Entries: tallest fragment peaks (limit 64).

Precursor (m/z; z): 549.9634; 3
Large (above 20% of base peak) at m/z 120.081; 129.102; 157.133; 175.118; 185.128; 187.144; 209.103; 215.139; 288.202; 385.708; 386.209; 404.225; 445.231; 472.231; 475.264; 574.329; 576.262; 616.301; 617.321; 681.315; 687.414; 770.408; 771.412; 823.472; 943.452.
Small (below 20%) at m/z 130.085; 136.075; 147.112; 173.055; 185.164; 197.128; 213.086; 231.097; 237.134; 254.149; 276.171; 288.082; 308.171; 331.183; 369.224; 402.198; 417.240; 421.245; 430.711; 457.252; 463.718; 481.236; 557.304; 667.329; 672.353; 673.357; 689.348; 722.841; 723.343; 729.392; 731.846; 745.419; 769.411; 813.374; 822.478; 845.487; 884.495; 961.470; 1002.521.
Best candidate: AHVHMLNGTLVATQR (very strong, 99%)
Modifications: none; Chemical formula: C70H118N24O20S; Calculated monoisotopic mass: 1646.8675 Da; Precursor mass error: +0.5 ppm; Share of listed intensity explained: 50%; Bonds covered: 13 of 14; From protein: serine--tRNA ligase (TGGT1_251690, S7WG10); Taxon: Toxoplasma gondii; Residues whose order the peaks leave open: A1-H2
Fragment assignments:
175.118 → y1
187.144 → internal TL-CO
197.128 → internal TL-H2O
209.103 → b2
215.139 → internal TL
237.134 → internal HV
308.171 → b3
386.209 → y3-H2O
402.198 → b7++
404.225 → y3
430.711 → b8++
445.231 → b4
457.252 → y4-H2O
472.231 → b9-H2O++
475.264 → y4
481.236 → b9++
557.304 → y5-NH3
574.329 → y5
576.262 → b5
673.357 → b13++
687.414 → y6
689.348 → b6
845.487 → y8
943.452 → b9-H2O
961.470 → b9

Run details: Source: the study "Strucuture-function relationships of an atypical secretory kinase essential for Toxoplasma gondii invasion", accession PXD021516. Source organism: Toxoplasma gondii GT1. RON4 immunoprecipitate run into SDS-PAGE gel, in-gel trypsin digestion, nanoLC (Easy nLC 1000, C18) on Q Exactive Plus Orbitrap. The protease used was trypsin. Tandem mass spectra were obtained on Q Exactive Plus.